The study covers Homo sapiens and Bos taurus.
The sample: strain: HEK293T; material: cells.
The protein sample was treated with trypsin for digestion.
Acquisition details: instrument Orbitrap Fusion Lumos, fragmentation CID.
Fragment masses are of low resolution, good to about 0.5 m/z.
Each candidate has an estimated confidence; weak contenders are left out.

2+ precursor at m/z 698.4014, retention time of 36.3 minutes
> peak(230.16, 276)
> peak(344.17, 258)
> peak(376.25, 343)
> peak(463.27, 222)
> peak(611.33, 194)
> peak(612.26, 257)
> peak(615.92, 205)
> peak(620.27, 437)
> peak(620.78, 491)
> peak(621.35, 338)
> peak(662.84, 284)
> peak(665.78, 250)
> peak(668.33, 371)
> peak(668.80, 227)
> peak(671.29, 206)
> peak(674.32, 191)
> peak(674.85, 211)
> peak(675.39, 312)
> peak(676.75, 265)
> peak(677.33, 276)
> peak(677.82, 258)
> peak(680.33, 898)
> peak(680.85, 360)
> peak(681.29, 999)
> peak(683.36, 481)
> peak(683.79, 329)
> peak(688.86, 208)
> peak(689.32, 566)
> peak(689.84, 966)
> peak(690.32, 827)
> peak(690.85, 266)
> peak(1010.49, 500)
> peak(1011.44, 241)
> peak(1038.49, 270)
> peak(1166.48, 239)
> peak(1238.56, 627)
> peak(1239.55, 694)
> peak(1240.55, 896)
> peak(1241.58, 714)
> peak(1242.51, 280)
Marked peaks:
y1	376.25
y2	463.27
y9	1010.49
prec-H2O^2+	689.32
y9 isotope	1011.44
Candidate: [TMT6plex]-RASSSGSASK[TMT6plex]
How sure: 0.90
Modifications: a TMT 6/10/11-plex tag on the N-terminus and a TMT 6/10/11-plex tag on K10
Share of listed intensity explained: 12%
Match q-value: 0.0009
Taxon: Homo sapiens
Order taken from the database: A2-A8